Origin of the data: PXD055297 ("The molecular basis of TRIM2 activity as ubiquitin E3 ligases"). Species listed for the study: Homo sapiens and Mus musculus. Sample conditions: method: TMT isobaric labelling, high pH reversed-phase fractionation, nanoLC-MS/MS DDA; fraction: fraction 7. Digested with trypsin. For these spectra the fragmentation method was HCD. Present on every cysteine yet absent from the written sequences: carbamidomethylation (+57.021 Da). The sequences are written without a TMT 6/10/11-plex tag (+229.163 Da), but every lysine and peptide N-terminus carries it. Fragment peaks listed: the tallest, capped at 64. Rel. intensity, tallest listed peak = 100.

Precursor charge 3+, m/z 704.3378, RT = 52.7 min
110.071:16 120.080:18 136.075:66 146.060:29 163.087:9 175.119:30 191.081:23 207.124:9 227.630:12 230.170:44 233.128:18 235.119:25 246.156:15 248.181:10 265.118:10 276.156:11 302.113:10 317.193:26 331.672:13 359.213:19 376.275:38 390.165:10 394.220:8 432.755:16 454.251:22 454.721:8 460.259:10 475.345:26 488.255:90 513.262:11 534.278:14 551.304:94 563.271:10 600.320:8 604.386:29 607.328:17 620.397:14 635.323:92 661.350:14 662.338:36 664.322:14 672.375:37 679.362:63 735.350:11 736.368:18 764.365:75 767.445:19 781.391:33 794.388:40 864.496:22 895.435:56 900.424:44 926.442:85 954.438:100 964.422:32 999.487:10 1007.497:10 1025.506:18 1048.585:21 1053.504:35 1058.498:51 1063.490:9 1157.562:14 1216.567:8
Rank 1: EEFEW(kyn)VYTDQPHAAR [90%]
Modifications: oxidation to kynurenine on W5
Chemical formula: C92[13C]4H136N23[15N]O30
Calculated monoisotopic mass: 2109.9959 Da
Precursor error: -2.0 ppm
Share of listed intensity explained: 69%
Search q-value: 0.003
Source protein: Sphingolipid delta(4)-desaturase DES1 (Degs1, O09005)
Position in protein: 8-22
Observed mass: 2109.992 Da
Order taken from the database: none
Peak annotations:
| m/z | ion |
|---|---|
| 175.12 | y1 |
| 246.16 | y2 |
| 317.19 | y3 |
| 454.25 | y4 |
| 227.63 | y4 2+ |
| 551.30 | y5 |
| 276.16 | y5 2+ |
| 679.36 | y6 |
| 794.39 | y7 |
| 895.44 | y8 |
| 1058.50 | y9 |
| 1157.56 | y10 |
| 359.21 | b1 |
| 488.26 | b2 |
| 635.32 | b3 |
| 764.37 | b4 |
| 954.44 | b5 |
| 1053.50 | b6 |
| 1216.57 | b7 |
| 534.28 | y5-NH3 |
| 662.34 | y6-NH3 |
| 331.67 | y6-NH3 2+ |
| 460.26 | a2 |
| 607.33 | a3 |
| 736.37 | a4 |
| 926.44 | a5 |
| 1025.51 | a6 |
| 207.12 | internal PH-CO |
| 235.12 | internal PH |
| 265.12 | internal YT |
| 110.07 | immonium H |
| 120.08 | immonium F |
| 136.08 | immonium Y |
| 230.17 | tag ion |